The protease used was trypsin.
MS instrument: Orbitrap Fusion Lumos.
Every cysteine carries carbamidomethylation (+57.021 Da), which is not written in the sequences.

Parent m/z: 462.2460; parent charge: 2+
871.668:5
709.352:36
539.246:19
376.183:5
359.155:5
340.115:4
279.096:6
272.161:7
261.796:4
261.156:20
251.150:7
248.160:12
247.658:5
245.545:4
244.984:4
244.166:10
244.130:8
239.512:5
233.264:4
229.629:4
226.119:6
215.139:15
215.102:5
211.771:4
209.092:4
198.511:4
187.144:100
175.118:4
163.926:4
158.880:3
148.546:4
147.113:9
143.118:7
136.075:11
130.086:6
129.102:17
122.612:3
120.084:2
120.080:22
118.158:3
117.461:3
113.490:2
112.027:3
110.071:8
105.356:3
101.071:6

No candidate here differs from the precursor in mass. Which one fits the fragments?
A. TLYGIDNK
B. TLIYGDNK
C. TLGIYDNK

Option C: TLGIYDNK.

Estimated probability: 99%
Peak assignments: 147.11 y1; 261.16 y2; 376.18 y3; 539.25 y4; 709.35 y6; 215.14 b2; 272.16 b3; 129.10 y1-H2O; 130.09 y1-NH3; 244.13 y2-NH3; 359.16 y3-NH3; 187.14 a2; 244.17 a3; 279.10 YD internal; 136.08 imm(Y)